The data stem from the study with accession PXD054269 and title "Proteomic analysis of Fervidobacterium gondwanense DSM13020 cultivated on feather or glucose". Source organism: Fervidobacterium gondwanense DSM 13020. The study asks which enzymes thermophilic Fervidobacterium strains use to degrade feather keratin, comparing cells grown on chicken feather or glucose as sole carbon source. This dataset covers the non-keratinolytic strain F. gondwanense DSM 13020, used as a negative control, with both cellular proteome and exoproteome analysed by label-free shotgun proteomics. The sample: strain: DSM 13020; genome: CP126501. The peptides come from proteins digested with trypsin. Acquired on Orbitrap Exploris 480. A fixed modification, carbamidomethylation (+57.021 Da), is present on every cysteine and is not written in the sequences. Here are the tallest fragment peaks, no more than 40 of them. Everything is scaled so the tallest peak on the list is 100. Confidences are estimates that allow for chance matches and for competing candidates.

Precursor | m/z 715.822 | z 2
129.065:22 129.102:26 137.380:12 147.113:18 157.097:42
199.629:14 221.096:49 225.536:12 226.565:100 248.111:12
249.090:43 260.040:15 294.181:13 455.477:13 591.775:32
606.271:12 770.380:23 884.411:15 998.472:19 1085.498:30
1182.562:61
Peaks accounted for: y1 +K = 147.113, y2 +F = 294.181, y7 = 770.380, y8 +N = 884.411, y9 +N = 998.472, y10 +S = 1085.498, y11 +P = 1182.562, y11^2 = 591.775, b2 +M[Oxidation]T = 249.090, y1-H2O = 129.102, a2 = 221.096
First choice: M[Oxidation]TPSNNGFNASFK 0.99
Calculated mass: 1429.6296 Da
Bond coverage: 7 of 12
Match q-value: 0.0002
From protein: Uncharacterized protein (SAMN02745226_00382, A0A1M7S047)
Residues: 395-407
Residues whose order the peaks leave open: M1-T2, G7-S11